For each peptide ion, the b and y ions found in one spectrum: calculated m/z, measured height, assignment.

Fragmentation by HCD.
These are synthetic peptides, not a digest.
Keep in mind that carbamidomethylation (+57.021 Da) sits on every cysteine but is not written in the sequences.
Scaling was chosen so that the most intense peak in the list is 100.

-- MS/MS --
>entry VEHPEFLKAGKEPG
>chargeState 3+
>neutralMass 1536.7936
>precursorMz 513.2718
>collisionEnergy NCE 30
m/z, RA %, ion
173.092, 98.0, y2
229.118, 20.0, b2
244.129, 2.0, y5²⁺
279.648, 2.0, y6²⁺
302.135, 5.0, y3
343.695, 13.0, y7²⁺
366.177, 55.0, b3
370.174, 2.0, b6²⁺
426.716, 3.0, b7²⁺
430.230, 2.0, y4
473.771, 4.0, y9²⁺
487.251, 18.0, y5
526.282, 2.0, b9²⁺
538.293, 3.0, y10²⁺
558.288, 28.0, y6
586.819, 100.0, y11²⁺
592.273, 7.0, b5
618.840, 5.0, b11²⁺
655.349, 45.0, y12²⁺
683.362, 13.0, b12²⁺
686.383, 21.0, y7
719.870, 12.0, y13²⁺
739.341, 19.0, b6
799.467, 2.0, y8
852.425, 17.0, b7
946.536, 5.0, y9
1075.578, 3.0, y10
1172.631, 6.0, y11

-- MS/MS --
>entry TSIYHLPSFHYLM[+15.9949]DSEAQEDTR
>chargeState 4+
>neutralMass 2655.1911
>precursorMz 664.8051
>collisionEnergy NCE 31
m/z, RA %, ion
175.119, 29.6, y1
189.087, 18.5, b2
276.167, 100.0, y2
302.171, 7.4, b3
324.651, 7.4, y5²⁺
360.170, 6.2, y6²⁺
391.194, 28.4, y3
520.236, 66.7, y4
536.262, 3.7, b13³⁺
592.298, 16.1, b10²⁺
602.293, 21.0, b5
603.615, 4.9, b15³⁺
648.295, 65.4, y5
673.830, 17.3, b11²⁺
715.377, 34.6, b6
719.332, 55.6, y6
730.372, 14.8, b12²⁺
803.890, 17.3, b13²⁺
848.374, 25.9, y7
852.388, 7.4, y21³⁺
861.403, 28.4, b14²⁺
904.919, 12.3, b15²⁺
969.441, 18.5, b16²⁺
1004.959, 6.2, b17²⁺
1046.531, 4.9, b9
1183.589, 4.9, b10

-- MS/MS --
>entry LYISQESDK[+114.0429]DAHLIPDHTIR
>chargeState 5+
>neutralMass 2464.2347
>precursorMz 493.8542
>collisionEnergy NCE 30
m/z, RA %, ion
175.119, 8.0, y1
263.658, 11.0, y4²⁺
277.155, 36.0, b2
288.203, 4.0, y2
321.172, 1.0, y5²⁺
322.191, 4.0, y8³⁺
367.877, 5.0, y9³⁺
369.698, 31.0, y6²⁺
389.251, 12.0, y3
390.239, 4.0, b3
391.556, 14.0, y10³⁺
426.240, 5.0, y7²⁺
477.271, 3.0, b4
510.611, 2.0, y12³⁺
526.310, 25.0, y4
548.953, 3.0, y13³⁺
551.312, 7.0, y9²⁺
577.964, 10.0, y14³⁺
586.830, 7.0, y10²⁺
608.976, 2.0, b15³⁺
620.978, 5.0, y15³⁺
641.337, 5.0, y5
644.344, 6.0, y11²⁺
663.664, 3.0, y16³⁺
692.675, 12.0, y17³⁺
693.004, 16.0, b17³⁺
738.389, 100.0, y6
765.413, 6.0, y12²⁺
822.926, 7.0, y13²⁺
851.473, 18.0, y7
866.442, 21.0, y14²⁺
930.964, 22.0, y15²⁺
964.557, 7.0, y8
1101.616, 2.0, y9

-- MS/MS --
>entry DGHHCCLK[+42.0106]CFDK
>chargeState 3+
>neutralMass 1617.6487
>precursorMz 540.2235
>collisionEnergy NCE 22
m/z, RA %, ion
147.113, 35.8, y1
173.056, 3.0, b2
262.140, 14.9, y2
304.106, 16.4, b5²⁺
310.115, 10.5, b3
370.176, 10.5, y5²⁺
384.121, 55.2, b6²⁺
409.208, 13.4, y3
426.718, 7.5, y6²⁺
440.663, 56.7, b7²⁺
447.173, 34.3, b4
506.733, 13.4, y7²⁺
525.716, 89.6, b8²⁺
569.239, 80.6, y4
586.748, 89.6, y8²⁺
605.731, 29.8, b9²⁺
607.204, 4.5, b5
655.278, 28.4, y9²⁺
679.265, 13.4, b10²⁺
723.807, 29.8, y10²⁺
736.779, 98.5, b11²⁺
739.344, 100.0, y5
767.235, 11.9, b6
852.428, 32.8, y6
880.319, 14.9, b7
1012.459, 11.9, y7
1050.424, 11.9, b8

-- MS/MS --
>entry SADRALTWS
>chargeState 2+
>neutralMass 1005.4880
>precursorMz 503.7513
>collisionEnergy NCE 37
m/z, RA %, ion
106.050, 41.0, y1
159.076, 13.0, b2
274.103, 2.0, b3
292.129, 19.0, y2
307.666, 1.0, b6²⁺
358.190, 3.0, b7²⁺
430.204, 33.0, b4
501.242, 29.0, b5
614.326, 60.0, b6
715.373, 100.0, b7
733.399, 4.0, y6
848.426, 9.0, y7
901.453, 7.0, b8
919.463, 2.0, y8